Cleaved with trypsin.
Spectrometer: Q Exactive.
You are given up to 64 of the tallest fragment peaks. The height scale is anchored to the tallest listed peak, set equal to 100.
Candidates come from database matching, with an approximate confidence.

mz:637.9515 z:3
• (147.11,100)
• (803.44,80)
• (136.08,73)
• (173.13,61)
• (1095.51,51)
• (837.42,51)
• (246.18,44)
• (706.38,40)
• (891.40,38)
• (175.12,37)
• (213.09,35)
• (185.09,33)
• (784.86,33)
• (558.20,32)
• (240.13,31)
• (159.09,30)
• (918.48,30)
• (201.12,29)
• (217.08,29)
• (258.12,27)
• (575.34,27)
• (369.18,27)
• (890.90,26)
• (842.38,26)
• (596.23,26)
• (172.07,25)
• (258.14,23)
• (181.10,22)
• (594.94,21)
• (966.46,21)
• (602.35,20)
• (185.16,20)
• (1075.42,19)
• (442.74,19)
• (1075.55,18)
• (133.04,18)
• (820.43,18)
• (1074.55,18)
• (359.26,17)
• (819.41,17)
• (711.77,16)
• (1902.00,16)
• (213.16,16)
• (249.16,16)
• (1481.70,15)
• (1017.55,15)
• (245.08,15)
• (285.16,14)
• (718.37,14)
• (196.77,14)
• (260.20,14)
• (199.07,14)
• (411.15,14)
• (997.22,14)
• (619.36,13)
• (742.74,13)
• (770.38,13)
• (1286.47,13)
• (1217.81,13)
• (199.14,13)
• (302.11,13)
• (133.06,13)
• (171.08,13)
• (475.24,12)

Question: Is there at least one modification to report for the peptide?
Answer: No modification to report.

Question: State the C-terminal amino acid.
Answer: K, lysine.

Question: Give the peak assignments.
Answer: 147.11 (y1) | 246.18 (y2) | 359.26 (y3) | 558.20 (int PDSEE) | 575.34 (y5) | 706.38 (y6) | 784.86 (y13++) | 819.41 (y7-H2O) | 837.42 (y7) | 842.38 (y14++) | 890.90 (y15++) | 891.40 (y15++ 13C) | 966.46 (y8) | 1075.42 (b9) | 1095.51 (y9) | 1481.70 (y12)

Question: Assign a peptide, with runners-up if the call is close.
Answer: MPDSEEKEEMMSELVK
Posterior probability: 0.99